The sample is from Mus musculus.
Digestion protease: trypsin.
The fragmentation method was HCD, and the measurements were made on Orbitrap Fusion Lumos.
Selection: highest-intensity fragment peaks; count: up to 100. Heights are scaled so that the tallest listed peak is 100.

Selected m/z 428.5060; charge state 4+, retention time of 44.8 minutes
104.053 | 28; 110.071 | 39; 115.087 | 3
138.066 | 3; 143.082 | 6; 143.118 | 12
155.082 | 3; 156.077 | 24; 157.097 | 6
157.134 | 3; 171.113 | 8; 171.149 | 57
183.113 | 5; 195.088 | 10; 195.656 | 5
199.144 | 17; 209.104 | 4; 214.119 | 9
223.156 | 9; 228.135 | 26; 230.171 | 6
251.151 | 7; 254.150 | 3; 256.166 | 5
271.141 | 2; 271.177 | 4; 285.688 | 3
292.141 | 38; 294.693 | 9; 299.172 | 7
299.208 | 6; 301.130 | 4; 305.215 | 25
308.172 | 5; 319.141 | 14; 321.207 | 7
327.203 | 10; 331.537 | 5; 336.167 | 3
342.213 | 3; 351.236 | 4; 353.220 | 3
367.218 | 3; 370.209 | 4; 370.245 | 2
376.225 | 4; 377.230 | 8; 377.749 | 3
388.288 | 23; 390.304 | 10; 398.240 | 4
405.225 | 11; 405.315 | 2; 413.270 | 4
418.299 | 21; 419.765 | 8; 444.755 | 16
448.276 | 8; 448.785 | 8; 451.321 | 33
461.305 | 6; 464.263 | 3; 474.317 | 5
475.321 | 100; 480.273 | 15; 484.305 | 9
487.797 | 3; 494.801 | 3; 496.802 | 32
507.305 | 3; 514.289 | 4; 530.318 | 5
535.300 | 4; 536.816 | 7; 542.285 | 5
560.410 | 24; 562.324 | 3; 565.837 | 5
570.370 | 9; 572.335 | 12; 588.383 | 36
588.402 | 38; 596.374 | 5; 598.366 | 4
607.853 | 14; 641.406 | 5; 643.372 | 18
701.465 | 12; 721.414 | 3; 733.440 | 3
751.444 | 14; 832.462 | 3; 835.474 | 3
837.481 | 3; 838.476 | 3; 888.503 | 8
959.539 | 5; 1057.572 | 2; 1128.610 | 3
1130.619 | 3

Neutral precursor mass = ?
1709.995 Da, i.e. (m/z − 1.00728) × 4.

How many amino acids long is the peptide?
It has 14 residues.

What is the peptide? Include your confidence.
VVAGVAAALAHK[TMTpro]YH
Chance of being right: 0.99
Alternative assignments: none

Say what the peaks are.
Imm-H 110.071
y1-H2O 138.066
y1 156.077
a2 171.149
b2 199.144
int AAA 214.119
int VAG 228.135
y3+++ 251.151
int AAL 256.166
int AGVA 299.172
a4 299.208
y2-H2O 301.130
whole tag 305.215
y2 319.141
b4 327.203
y3++ 376.225
y4++ 444.755
y5++ 480.273
y6++ 536.816
y7++ 572.335
y8++ 607.853
int AHK[TMTpro] 641.406
y9++ 643.372
y11++ 721.414
y3 751.444
y4 888.503
y5 959.539

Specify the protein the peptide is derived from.
Beta-globin (Hbb-bs, A8DUK4), residues 134 to 147; the same sequence is also encoded elsewhere (other genes: 1).

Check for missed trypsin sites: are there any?
Cleavage was missed after K12, for a total of 1.